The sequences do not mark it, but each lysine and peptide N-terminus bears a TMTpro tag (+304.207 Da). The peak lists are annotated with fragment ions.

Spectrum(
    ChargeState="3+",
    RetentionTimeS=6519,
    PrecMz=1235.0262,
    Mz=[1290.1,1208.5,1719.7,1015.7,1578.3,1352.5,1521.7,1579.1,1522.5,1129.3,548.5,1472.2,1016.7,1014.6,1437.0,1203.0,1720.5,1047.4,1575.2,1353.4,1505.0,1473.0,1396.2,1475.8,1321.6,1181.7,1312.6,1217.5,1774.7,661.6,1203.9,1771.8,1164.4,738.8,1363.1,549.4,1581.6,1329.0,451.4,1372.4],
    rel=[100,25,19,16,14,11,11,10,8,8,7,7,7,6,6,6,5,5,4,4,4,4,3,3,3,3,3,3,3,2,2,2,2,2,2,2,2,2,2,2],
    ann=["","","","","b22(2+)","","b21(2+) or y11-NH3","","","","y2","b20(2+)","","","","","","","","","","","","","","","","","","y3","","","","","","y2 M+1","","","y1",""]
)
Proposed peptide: IQ(deam)FHNVKPEYLDAYNSLTEAVLPK
ID confidence: uncertain, 45%
Also possible: IQFHN(deam)VKPEYLDAYNSLTEAVLPK - outside chance, 20%; IQFHNVKPEYLDAYN(deam)SLTEAVLPK - outside chance, 20%
Source protein: Protein NipSnap homolog 1 (NIPSNAP1, Q9BPW8) | Protein's organism: Homo sapiens

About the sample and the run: Organism of origin: Homo sapiens. Sample details: strain: HEK293T; material: cultured cells; extract: AHA-labelled newly synthesized proteins, streptavidin enrichment. Protein digestion was performed with trypsin. Instrument: Orbitrap Fusion Lumos; fragmentation: CID. Fragment masses are of low resolution, good to about 0.5 m/z.